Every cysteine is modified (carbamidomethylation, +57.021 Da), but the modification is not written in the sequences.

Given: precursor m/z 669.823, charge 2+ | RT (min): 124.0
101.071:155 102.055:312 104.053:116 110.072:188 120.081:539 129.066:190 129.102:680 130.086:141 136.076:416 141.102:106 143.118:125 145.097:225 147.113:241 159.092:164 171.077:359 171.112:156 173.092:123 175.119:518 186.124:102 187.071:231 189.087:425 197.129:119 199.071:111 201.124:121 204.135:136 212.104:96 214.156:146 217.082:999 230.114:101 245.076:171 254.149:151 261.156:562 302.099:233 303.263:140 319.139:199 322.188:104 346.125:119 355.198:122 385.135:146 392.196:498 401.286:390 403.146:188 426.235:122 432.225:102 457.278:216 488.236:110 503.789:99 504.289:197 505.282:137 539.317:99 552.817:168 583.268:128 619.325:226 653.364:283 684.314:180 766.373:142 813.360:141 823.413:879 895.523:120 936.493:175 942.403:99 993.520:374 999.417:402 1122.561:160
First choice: TDEGLGFNIMGGK
Confidence in the match: almost certain
PTMs: none; Elemental formula: C57H91N15O20S; Intensity explained: 57%; Bond coverage: 10 of 12; Protein match: Protein lin-7 homolog B (LIN7B, Q9HAP6); Protein positions: 99-111; Protein's organism: Homo sapiens; Observed mass: 1337.631 Da; Residues the ladder does not order: T1-D2, G6-F7
Peak labels:
217.082,b2
823.413,y8
129.102,y1-18
261.156,y3
120.081,imm. F
392.196,y4
189.087,a2
993.520,y10
102.055,imm. E
147.113,y1
302.099,int DEG
187.071,int EG
619.325,y6
319.139,int GFN
403.146,b4
936.493,y9
245.076,int DE
1122.561,y11
171.112,int GL
385.135,b4-18
130.086,y1-17
505.282,y5
204.135,y2
143.118,int GL-28
346.125,b3
104.053,imm. M
199.071,b2-18
186.124,y2-18
432.225,int LGFN

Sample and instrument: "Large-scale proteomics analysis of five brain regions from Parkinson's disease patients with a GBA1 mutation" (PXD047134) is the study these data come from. The sample comes from Homo sapiens. Sample conditions: material: brain tissue; clinical group: idiopathic Parkinson's disease. The peptides come from proteins digested with trypsin. Spectra from Q Exactive HF, fragmentation method HCD.